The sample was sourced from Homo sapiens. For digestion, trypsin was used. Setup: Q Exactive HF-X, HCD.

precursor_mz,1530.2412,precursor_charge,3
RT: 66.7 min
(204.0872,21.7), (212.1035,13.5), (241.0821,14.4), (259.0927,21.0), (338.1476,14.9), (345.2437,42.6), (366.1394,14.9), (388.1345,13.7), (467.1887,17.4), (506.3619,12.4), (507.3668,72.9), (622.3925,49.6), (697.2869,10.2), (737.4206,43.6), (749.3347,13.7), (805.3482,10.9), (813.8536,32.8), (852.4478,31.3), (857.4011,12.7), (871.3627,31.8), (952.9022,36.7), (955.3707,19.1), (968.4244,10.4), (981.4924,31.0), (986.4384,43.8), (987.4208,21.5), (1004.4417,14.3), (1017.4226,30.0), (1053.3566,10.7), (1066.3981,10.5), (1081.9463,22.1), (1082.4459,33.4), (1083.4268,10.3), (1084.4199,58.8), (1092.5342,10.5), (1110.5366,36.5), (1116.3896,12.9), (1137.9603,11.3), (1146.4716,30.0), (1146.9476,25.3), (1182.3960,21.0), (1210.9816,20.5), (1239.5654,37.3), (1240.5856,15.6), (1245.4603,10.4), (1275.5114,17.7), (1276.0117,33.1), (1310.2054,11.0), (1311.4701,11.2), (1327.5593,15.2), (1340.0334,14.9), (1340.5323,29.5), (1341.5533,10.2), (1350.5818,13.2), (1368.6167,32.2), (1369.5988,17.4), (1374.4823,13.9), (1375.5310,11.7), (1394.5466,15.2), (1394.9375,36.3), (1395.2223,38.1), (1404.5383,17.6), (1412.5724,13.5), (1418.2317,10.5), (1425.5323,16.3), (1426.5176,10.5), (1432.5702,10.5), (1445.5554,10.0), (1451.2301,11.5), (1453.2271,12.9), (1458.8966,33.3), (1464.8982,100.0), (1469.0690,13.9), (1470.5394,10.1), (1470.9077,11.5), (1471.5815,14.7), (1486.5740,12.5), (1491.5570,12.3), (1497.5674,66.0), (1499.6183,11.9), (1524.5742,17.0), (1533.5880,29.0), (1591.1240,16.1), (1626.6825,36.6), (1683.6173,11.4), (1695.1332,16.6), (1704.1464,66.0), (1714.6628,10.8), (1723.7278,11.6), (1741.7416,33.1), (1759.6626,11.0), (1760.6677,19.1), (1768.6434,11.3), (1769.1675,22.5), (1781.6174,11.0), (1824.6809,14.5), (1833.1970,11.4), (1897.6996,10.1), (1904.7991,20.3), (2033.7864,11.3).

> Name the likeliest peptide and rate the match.
S(ph)AAGS(ph)EK(+4)EEEPEDEEEEEEEEEYDEEEEEEDDDR(+6)PPK(+4) (99%)

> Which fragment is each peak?
345.24 -> y3, 507.37 -> y4, 622.39 -> y5, 737.42 -> y6, 852.45 -> y7, 981.49 -> y8, 1110.54 -> y9, 1239.57 -> y10, 1368.62 -> y11, 749.33 -> y12^2+, 1626.68 -> y13, 813.85 -> y13^2+, 1741.74 -> y14, 871.36 -> y14^2+, 1904.80 -> y15, 952.90 -> y15^2+, 1017.42 -> y16^2+, 1081.95 -> y17^2+, 1146.47 -> y18^2+, 1210.98 -> y19^2+, 1275.51 -> y20^2+, 1340.03 -> y21^2+, 1404.54 -> y22^2+, 1469.07 -> y23^2+, 1533.59 -> y24^2+, 1591.12 -> y25^2+, 1704.15 -> y27^2+, 1833.20 -> y29^2+, 1897.70 -> y30^2+, 1053.36 -> b9, 1182.40 -> b10, 1781.62 -> b15, 1092.53 -> y9-H2O, 805.35 -> y13-NH3^2+, 1723.73 -> y14-H2O, 1137.96 -> y18-NH3^2+, 1695.13 -> y27-H2O^2+, 1759.66 -> y28-H2O^2+, 1824.68 -> y29-NH3^2+, 212.10 -> b3-H3PO4, 697.29 -> b7-H3PO4, 955.37 -> b9-H3PO4, 1084.42 -> b10-H3PO4, 1425.53 -> b13-H3PO4, 1683.62 -> b15-H3PO4, 1497.57 -> parent-H3PO4^3+, 1524.57 -> parent-NH3^3+, 241.08 -> internal EE-H2O, 259.09 -> internal EE, 388.13 -> internal EEE, 1082.45 -> y17^2+ M+1, 1276.01 -> y20^2+ M+1, 1340.53 -> y21^2+ M+1

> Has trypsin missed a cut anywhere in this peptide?
There are none.

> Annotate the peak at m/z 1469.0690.
Ion: y23^2+. m/z: 1469.0690. Corresponds to the last 23 residues (EEEEEEEEYDEEEEEEDDDRPPK), charge 2+.

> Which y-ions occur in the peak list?
y3, y4, y5, y6, y7, y8, y9, y10, y11, y12, y13, y14, y15, y16, y17, y18, y19, y20, y21, y22, y23, y24, y25, y27, y29 and y30.

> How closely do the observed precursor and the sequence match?
The mass error is +6.4 ppm, as the calculated m/z is 1530.2315.